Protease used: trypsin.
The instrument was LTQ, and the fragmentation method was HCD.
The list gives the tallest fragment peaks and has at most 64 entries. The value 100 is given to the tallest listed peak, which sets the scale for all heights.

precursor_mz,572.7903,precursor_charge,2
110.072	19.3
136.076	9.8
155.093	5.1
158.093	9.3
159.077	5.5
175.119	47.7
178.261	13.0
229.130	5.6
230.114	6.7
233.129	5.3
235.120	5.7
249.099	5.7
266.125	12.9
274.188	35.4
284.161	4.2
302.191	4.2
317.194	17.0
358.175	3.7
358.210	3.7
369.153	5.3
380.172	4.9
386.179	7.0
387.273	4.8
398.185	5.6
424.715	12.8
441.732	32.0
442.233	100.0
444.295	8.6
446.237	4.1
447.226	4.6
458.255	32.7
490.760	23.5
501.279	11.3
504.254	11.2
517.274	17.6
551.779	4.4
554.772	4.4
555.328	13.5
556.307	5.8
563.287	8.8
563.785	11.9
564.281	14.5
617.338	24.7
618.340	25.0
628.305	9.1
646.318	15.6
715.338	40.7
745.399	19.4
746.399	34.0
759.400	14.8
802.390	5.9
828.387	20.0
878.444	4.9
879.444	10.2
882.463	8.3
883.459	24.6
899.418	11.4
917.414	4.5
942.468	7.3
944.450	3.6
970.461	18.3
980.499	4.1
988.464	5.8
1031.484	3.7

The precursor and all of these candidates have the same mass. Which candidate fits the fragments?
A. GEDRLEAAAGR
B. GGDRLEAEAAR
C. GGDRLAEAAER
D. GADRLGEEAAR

GGDRLEAEAAR, labeled B. The matched b and y ions number 3 for A, 12 for B, 7 for C and 6 for D.

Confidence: almost certain
Peaks accounted for: y1 at 175.119 | y3 at 317.194 | y4 at 446.237 | y5 at 517.274 | y6 at 646.318 | y7 at 759.400 | y8^2+ at 458.255 | b4 at 386.179 | b6 at 628.305 | b8 at 828.387 | b9 at 899.418 | b10 at 970.461 | y1-17 at 158.093 | y2-17 at 229.130 | b4-17 at 369.153 | a10 at 942.468 | p-18^2+ at 563.785 | p-17^2+ at 564.281